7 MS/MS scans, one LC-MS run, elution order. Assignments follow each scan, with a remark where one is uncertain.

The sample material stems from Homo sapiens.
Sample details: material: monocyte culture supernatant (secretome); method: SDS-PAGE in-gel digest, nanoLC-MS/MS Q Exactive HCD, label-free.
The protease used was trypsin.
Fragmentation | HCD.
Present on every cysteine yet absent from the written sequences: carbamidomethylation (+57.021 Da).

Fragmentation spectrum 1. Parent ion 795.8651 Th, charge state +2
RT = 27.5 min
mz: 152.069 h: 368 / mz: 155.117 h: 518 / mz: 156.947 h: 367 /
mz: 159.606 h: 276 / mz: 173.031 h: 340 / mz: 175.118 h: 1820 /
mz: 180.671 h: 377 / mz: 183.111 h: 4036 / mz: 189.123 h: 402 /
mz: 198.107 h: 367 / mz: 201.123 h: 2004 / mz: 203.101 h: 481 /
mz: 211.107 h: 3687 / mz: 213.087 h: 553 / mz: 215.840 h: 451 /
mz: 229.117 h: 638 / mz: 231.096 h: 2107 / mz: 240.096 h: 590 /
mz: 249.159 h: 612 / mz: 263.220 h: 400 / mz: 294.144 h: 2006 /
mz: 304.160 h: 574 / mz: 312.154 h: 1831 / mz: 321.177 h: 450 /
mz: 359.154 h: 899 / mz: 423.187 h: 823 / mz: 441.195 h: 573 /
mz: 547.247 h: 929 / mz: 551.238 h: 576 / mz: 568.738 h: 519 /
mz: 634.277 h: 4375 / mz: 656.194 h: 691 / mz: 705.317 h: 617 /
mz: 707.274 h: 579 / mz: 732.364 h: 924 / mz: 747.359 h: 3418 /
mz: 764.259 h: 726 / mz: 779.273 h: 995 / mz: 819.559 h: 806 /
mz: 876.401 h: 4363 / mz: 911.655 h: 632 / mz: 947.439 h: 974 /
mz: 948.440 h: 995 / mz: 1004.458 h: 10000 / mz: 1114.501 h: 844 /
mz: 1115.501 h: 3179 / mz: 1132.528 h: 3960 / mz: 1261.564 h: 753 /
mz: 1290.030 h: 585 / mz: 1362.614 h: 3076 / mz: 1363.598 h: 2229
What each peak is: y1 = 175.118 | y2 = 304.160 | y4 = 547.247 | y5 = 634.277 | y6 = 747.359 | y7 = 876.401 | y8 = 947.439 | y9 = 1004.458 | y10 = 1132.528 | y11 = 1261.564 | y12 = 1362.614 | b2 = 229.117 | y10-H2O = 1114.501 | y10-NH3 = 1115.501 | b2-H2O = 211.107 | b3-H2O = 312.154 | b4-H2O = 441.195 | a2 = 201.123 | internal-TE-CO = 203.101 | internal-TE-H2O = 213.087 | internal-TE = 231.096 | internal-TEQ = 359.154 | y8 isotope = 948.440
Candidate sequences:
1. [+42.0106]-SVTEQGAELSNEER (prob. 99%)

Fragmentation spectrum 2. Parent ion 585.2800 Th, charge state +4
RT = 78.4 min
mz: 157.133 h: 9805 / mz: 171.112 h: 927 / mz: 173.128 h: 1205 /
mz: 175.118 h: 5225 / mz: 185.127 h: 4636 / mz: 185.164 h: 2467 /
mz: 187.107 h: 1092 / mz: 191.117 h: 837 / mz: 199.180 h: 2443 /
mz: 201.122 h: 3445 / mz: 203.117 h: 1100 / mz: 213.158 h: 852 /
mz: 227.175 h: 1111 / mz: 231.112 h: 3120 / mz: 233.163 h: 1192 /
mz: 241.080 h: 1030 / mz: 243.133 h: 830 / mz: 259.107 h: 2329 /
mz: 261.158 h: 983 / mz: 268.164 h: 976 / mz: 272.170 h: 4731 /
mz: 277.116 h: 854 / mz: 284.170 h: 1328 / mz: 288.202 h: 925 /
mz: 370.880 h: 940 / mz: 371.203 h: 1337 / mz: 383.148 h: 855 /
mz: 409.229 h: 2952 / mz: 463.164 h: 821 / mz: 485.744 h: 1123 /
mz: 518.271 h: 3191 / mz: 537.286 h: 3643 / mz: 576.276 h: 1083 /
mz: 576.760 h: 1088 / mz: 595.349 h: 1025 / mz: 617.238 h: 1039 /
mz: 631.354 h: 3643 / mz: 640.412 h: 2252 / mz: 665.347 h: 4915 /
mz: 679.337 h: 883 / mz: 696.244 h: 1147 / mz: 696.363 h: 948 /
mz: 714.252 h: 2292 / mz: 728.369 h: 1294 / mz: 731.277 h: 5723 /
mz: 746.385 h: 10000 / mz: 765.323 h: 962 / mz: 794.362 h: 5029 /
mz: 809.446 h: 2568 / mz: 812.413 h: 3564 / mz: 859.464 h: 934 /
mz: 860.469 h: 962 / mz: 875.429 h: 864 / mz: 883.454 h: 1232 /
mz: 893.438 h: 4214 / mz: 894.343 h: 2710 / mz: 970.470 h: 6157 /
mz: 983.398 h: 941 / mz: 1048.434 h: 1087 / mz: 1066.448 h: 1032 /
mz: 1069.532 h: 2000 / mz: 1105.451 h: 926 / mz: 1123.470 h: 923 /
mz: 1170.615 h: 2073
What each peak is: y1 = 175.118 | y2 = 272.170 | y3 = 409.229 | y4 = 537.286 | y5 = 665.347 | y6 = 812.413 | y7 = 883.454 | y8++ = 485.744 | b2 = 185.127 | a2 = 157.133
Candidate sequences:
1. AIEEGVN[+0.9840]HMWTVSAFQQHPR (prob. 95%)

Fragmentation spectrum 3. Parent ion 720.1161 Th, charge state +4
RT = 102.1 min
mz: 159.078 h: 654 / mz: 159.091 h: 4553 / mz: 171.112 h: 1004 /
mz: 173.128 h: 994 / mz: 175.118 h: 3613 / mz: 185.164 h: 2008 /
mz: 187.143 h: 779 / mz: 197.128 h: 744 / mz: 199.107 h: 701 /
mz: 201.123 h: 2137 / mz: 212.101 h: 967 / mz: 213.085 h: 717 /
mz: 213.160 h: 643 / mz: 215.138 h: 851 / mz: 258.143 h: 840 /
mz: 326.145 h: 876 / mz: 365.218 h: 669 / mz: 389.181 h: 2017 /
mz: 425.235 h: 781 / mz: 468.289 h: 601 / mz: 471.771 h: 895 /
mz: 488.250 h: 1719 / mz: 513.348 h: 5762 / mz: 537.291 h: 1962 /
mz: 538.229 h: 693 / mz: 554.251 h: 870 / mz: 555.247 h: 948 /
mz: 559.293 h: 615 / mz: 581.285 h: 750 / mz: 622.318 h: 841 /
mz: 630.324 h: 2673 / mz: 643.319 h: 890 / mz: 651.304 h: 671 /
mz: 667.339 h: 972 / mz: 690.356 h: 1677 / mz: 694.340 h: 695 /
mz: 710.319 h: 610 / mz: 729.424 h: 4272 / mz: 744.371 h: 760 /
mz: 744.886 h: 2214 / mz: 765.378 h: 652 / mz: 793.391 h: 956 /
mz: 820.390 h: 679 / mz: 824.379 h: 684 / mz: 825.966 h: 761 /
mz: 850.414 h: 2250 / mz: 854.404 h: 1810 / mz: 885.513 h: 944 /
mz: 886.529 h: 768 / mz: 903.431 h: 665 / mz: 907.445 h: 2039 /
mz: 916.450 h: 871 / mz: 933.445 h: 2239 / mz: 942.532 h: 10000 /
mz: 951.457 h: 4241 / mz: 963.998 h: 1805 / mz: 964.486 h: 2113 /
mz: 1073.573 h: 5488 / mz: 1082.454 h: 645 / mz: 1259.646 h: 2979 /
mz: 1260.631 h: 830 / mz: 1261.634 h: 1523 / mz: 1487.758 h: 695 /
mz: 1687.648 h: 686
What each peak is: y1 = 175.118 | y4 = 513.348 | y6 = 729.424 | y6++ = 365.218 | y8 = 885.513 | y9 = 942.532 | y9++ = 471.771 | y10 = 1073.573 | y10++ = 537.291 | y11 = 1259.646 | y13 = 1487.758 | b5 = 630.324 | b6 = 793.391 | b7 = 850.414 | b8 = 951.457 | b8-H2O = 933.445 | internal-TP-CO = 171.112 | internal-TP = 199.107 | internal-PN = 212.101 | internal-PNN = 326.145 | internal-PNNID = 554.251 | internal-PNNIDI = 667.339 | imm(W) = 159.091
Candidate sequences:
1. KLMEQYGTPNNIDIWMGGVSEPLKR picked at isotope +1 (prob. 60%)
2. KLMEQYGTPN[+0.9840]NIDIWMGGVSEPLKR (prob. 15%)
3. KLMEQYGTPNN[+0.9840]IDIWMGGVSEPLKR (prob. 15%)

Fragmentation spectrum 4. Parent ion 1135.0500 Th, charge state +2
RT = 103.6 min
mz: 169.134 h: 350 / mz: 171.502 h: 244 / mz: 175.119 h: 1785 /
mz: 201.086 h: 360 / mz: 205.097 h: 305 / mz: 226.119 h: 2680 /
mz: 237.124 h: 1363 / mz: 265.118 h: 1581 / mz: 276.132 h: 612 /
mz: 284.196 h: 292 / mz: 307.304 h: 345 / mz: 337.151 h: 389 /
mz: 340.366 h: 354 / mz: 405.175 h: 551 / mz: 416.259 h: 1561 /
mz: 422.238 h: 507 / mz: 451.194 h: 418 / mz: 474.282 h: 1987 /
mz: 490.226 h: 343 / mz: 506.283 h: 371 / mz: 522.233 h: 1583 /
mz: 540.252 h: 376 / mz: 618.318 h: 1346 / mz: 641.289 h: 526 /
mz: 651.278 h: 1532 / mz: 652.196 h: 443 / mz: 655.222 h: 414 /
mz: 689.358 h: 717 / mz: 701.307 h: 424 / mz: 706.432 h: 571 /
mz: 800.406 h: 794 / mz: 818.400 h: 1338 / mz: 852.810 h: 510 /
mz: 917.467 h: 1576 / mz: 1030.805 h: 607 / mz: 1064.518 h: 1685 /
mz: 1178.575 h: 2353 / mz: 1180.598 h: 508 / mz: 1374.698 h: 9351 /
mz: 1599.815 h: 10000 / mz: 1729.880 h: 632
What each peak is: y1 = 175.119 | y3 = 416.259 | y5 = 618.318 | y6 = 689.358 | y7 = 818.400 | y8 = 917.467 | y10 = 1178.575 | y12 = 1374.698 | y14 = 1599.815 | y14++ = 800.406 | b2 = 265.118 | b5 = 540.252 | b4-H2O = 451.194 | b5-H2O = 522.233 | b6-H2O = 651.278 | a2 = 237.124 | internal-AE = 201.086 | internal-FG = 205.097 | internal-PQ = 226.119 | internal-FGA = 276.132 | internal-FGAE = 405.175 | internal-PQPV = 422.238 | internal-NFVE = 490.226
Candidate sequences:
1. TYFGAEPQPVNFVEASDQIR picked at isotope +1 (prob. 90%)

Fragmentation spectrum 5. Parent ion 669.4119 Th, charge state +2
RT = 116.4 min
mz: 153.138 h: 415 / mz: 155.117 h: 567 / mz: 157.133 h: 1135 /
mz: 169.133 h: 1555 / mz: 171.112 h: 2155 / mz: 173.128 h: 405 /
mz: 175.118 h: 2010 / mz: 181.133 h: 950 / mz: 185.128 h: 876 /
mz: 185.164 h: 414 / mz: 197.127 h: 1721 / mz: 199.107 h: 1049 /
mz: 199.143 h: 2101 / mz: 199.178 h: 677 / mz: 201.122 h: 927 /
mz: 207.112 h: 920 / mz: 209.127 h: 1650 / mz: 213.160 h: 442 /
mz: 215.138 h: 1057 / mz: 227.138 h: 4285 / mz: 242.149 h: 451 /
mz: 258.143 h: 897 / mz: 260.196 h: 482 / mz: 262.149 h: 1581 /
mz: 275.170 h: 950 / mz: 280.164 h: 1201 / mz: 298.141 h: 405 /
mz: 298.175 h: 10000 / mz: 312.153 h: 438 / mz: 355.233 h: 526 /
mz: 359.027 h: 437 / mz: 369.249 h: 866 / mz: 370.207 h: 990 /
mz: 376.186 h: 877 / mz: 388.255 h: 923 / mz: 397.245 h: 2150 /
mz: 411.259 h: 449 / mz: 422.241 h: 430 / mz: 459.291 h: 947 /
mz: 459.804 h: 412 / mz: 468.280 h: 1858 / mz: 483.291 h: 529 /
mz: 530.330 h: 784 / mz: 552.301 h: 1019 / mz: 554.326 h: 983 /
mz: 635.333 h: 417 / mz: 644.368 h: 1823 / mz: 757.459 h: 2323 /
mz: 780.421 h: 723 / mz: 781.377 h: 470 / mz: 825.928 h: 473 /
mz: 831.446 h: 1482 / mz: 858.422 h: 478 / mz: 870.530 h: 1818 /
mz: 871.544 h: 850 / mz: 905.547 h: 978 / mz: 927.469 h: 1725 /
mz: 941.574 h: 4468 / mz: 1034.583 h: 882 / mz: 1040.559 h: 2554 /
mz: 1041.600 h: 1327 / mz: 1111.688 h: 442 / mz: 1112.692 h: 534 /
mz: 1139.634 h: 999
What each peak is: y2 = 275.170 | y3 = 388.255 | y4 = 459.291 | y5 = 530.330 | y6 = 644.368 | y7 = 757.459 | y8 = 870.530 | y9 = 941.574 | y11 = 1111.688 | b2 = 227.138 | b3 = 298.175 | b4 = 397.245 | b5 = 468.280 | y2-NH3 = 258.143 | b2-H2O = 209.127 | b3-H2O = 280.164 | a2 = 199.143 | a4 = 369.249 | internal-AL-CO = 157.133 | internal-AV = 171.112 | internal-AL = 185.128 | internal-IQ = 242.149 | internal-AVAL = 355.233 | internal-INAA = 370.207 | y11 isotope = 1112.692
Candidate sequences:
1. [+42.0106]-LAAVALINAAIQK (prob. 99%)

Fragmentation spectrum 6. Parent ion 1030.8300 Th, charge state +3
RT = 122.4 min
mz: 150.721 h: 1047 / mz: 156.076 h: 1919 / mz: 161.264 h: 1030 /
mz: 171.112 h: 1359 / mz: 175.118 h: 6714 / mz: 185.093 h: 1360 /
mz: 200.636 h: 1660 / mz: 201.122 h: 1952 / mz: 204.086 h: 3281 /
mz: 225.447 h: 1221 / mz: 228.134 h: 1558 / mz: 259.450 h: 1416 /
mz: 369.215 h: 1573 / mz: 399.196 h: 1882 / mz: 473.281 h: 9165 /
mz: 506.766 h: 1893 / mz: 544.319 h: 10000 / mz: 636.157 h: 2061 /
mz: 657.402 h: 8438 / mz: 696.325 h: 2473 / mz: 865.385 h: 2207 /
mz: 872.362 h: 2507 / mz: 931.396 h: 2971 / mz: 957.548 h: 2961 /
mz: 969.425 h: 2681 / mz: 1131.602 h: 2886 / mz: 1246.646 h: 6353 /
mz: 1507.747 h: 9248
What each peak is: y1 = 175.118 | y4 = 473.281 | y5 = 544.319 | y6 = 657.402 | y9 = 957.548 | y11 = 1131.602 | y12 = 1246.646 | y15 = 1507.747 | b8 = 696.325 | internal-GL = 171.112 | internal-GGL = 228.134
Candidate sequences:
1. AQGPDGGLTASTYSYLGGFDSSSNVLAGQLR picked at isotope +1 (prob. 85%)

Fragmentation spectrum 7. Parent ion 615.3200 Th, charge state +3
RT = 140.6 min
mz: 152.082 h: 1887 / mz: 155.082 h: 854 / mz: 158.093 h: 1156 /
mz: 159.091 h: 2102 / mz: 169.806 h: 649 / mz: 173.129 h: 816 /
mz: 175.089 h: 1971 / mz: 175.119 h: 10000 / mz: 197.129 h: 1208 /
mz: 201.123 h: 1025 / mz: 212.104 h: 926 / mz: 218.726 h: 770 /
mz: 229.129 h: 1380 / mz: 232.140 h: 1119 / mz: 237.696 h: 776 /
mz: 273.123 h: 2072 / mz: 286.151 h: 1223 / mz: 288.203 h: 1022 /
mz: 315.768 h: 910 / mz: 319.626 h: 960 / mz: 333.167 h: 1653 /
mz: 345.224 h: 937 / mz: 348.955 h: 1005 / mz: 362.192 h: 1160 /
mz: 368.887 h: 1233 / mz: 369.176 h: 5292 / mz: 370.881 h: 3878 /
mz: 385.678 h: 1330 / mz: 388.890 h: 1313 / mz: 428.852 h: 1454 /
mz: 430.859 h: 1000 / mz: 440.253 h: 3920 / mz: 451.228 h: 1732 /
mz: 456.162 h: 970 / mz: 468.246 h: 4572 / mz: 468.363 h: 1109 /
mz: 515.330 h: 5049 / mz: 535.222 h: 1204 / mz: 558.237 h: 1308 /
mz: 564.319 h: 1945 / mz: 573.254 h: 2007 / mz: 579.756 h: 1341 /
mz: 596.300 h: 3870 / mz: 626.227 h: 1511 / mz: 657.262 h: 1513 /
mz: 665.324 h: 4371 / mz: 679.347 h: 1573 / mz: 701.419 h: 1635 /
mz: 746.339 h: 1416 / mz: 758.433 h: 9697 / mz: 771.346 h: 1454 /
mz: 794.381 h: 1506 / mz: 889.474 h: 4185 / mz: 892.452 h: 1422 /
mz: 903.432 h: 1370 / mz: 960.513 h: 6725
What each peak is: y1 = 175.119 | y2 = 232.140 | y3 = 345.224 | y5 = 515.330 | y6 = 701.419 | y7 = 758.433 | y8 = 889.474 | y9 = 960.513 | b7 = 771.346 | y1-NH3 = 158.093 | imm(W) = 159.091
Candidate sequences:
1. [+42.0106]-LGNGVQCLAMGWGLLGR (prob. 90%)